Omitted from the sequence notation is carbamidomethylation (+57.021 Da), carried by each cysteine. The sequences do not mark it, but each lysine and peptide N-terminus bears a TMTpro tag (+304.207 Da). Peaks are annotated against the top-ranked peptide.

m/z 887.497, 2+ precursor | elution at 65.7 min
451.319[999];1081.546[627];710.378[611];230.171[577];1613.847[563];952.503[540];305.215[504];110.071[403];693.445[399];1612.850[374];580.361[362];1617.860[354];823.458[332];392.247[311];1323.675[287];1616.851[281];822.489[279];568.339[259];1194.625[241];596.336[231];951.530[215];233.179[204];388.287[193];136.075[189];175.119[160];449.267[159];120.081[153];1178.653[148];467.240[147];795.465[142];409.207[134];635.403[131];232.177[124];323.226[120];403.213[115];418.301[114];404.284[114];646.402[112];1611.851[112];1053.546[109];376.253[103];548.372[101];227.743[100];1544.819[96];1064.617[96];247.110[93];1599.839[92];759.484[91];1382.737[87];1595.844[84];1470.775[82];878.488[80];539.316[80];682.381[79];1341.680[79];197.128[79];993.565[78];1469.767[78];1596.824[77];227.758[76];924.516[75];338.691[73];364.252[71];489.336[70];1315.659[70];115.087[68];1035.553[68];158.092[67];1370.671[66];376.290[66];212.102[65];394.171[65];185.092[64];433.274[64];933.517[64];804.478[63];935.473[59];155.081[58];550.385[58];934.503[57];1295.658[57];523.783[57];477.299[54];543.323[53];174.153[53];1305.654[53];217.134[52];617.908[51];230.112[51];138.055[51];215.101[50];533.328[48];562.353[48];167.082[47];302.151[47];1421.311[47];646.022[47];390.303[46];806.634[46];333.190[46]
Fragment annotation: y1 +K at 451.32; y2 +E at 580.36; y3 +L at 693.45; y4 +E at 822.49; y5 +E at 951.53; y6 +L at 1064.62; y7 +N at 1178.65; y9 +GF at 1382.74; b1 +S at 392.25; b2 +G at 449.27; b3 +F at 596.34; b4 +N at 710.38; b5 +L at 823.46; b6 +E at 952.50; b7 +E at 1081.55; b8 +L at 1194.63; b9 +E at 1323.68; y2-H2O at 562.35; y4-H2O at 804.48; y5-H2O at 933.52; b6-H2O at 934.50; b6-NH3 at 935.47; b9-H2O at 1305.65; a1 at 364.25; a3 at 568.34; a4 at 682.38; a5 at 795.47; a7 at 1053.55; parent-H2O 2+ at 878.49; imm F at 120.08; intact tag at 305.22
Assignment: SGFNLEELEK
Conf.: firm
Molecular formula: C67[13C]14H130N14[15N]4O25; Share of listed intensity explained: 50%; Bond coverage: 9 of 9; From protein: Guanine nucleotide-binding protein-like 3 (GNL3, Q9BVP2); Protein positions: 425-434; Protein's organism: Homo sapiens; Residues whose order the peaks leave open: none

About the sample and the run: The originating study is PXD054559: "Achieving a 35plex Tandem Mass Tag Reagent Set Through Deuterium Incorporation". Sample organism: Homo sapiens. Peptides were produced with trypsin as the protease. Spectra were acquired by HCD fragmentation.